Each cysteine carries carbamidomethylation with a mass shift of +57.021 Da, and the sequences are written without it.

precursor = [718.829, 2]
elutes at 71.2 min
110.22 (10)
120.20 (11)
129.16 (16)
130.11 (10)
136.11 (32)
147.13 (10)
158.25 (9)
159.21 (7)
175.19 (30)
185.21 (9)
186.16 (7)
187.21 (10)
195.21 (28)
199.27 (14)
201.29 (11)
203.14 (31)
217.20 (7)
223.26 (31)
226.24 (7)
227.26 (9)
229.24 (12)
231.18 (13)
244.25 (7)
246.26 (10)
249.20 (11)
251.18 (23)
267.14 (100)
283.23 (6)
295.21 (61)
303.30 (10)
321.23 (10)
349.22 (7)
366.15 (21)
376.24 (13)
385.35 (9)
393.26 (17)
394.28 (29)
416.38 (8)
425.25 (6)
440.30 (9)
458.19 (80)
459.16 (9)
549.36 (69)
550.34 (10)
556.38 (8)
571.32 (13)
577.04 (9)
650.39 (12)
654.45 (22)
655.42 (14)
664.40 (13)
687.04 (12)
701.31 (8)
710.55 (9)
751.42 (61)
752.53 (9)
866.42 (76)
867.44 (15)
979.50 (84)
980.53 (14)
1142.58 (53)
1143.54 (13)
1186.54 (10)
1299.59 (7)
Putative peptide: M(ox)FYLDSDGVFAR
Match confidence: 99%
Other contenders: none
Elemental formula: C65H93N15O20S | Monoisotopic mass: 1435.6442 Da | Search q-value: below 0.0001 | Order not fixed by the main ion series: M1-F2, G8-V9
Marked peaks: 175.19 = y1+ | 246.26 = y2+ | 393.26 = y3+ | 549.36 = y5+ | 664.40 = y6+ | 751.42 = y7+ | 866.42 = y8+ | 979.50 = y9+ | 1142.58 = y10+ | 295.21 = b2+ | 458.19 = b3+ | 571.32 = b4+ | 229.24 = y2-NH3+ | 440.30 = b3-H2O+ | 267.14 = a2+ | 376.24 = y3-NH3+ or y7++ | 120.20 = immonium F | 136.11 = immonium Y | 459.16 = b3+ isotope | 550.34 = y5+ isotope | 752.53 = y7+ isotope | 867.44 = y8+ isotope | 980.53 = y9+ isotope | 1143.54 = y10+ isotope

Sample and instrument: Sample source (organism): Salmonella phage SPN3US. Conditions of this sample: material: cells; medium: M9CA medium with glucose. The protease here was trypsin. MS/MS acquired on Orbitrap Fusion Lumos. Low-resolution MS/MS; allow 0.5 m/z on fragment masses.